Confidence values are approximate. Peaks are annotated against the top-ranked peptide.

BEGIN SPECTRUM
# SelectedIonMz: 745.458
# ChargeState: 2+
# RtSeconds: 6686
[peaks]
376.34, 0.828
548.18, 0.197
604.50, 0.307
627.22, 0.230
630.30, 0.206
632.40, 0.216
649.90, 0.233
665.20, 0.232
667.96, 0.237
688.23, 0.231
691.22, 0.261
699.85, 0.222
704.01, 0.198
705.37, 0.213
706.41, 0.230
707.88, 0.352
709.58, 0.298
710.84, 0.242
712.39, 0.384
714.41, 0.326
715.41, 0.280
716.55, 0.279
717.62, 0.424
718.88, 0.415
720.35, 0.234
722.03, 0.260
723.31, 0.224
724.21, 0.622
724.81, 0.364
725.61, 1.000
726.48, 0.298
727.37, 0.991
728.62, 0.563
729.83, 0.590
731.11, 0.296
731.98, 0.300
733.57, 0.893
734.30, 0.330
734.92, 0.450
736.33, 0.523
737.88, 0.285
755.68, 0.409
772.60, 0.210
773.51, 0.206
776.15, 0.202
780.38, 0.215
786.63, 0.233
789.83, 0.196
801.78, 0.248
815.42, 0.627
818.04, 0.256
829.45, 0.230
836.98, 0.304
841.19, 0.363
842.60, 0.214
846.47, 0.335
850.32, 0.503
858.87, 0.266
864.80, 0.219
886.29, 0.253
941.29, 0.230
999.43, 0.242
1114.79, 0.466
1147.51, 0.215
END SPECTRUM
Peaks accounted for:
- y1+ +K[TMT6plex], 376.34
- y3+ +LD, 604.50
- y4+ +I, 717.62
- y5+ +E, 846.47
- b7+, 1114.79
- precursor-H2O++, 736.33
Best hit: [TMT6plex]-LMK[Acetyl]EILDK[TMT6plex] (0.98)
Mods: a TMT 6/10/11-plex tag on the N-terminus, acetylation on K3 and a TMT 6/10/11-plex tag on K8 | Molecular formula: C62[13C]8H122N12[15N]2O18S | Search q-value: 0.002

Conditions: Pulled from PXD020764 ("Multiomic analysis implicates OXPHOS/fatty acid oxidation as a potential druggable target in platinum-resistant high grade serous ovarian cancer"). Organism: Homo sapiens. Recorded for this sample: material: cells; health: high grade serous ovarian cancer; extract: acetyl-lysine peptide enrichment (acetylome); multiplexed conditions: cell line pairs (platinum-sensitive and resistant), carboplatin 8 h, 24 h or vehicle, plus bridge channel. The sample was digested using trypsin. Instrument used: Orbitrap Fusion. Fragmentation used: CID. MS2 resolution: low (0.5 m/z tolerance).